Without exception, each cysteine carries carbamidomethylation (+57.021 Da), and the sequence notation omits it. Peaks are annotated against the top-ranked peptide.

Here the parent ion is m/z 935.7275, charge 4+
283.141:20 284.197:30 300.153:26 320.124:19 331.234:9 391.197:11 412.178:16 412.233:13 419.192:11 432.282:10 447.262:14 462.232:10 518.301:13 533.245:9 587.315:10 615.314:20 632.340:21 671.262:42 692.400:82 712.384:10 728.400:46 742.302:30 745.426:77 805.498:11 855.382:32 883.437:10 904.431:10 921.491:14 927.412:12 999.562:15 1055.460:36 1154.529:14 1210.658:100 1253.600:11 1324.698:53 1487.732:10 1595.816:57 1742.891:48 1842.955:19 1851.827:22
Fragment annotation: internal PGQ (283.141); b3 (284.197); internal DAL (300.153); internal FGD (320.124); y3 (331.234); internal VFGD (419.192); y4 (432.282); b4 (447.262); internal LYAN (462.232); b5 (518.301); b6-NH3 (615.314); b6 (632.340); y6 (692.400); y13++ (712.384); b7-NH3 (728.400); b7 (745.426); y17++ (921.491); y9 (999.562); y11 (1210.658); y12 (1324.698); y15 (1595.816); y16 (1742.891)
Leading candidate: AVLYANLPGQESGDALAEVVFGDVNPNGHLPYTIAK, 0.90
Modifications: none | Elemental formula: C169H259N43O53 | Calculated mass: 3738.8893 Da | Precursor mass error: -2.3 ppm | Intensity explained: 69% | Cleavages seen: 15 of 35 | Residues the ladder does not order: A1-L3, P8-V19, G22-D23, P26-N27, G28-L30, P31-Y32, I34-K36

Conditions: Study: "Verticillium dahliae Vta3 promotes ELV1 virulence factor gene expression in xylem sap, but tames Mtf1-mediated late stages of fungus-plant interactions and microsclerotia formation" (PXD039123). The biological material was derived from Verticillium dahliae JR2. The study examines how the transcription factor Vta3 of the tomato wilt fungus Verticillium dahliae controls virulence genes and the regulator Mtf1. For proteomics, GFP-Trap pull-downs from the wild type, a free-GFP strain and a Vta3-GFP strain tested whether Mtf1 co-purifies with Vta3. Experimental condition: strain: JR2; material: mycelium; medium: potato dextrose medium; time: 5 days growth; extract: GFP-Trap pull-down eluate. Cleavage enzyme: trypsin. MS/MS acquired on Q Exactive HF. Charge deconvolution was applied to those fragments whose charge was readable.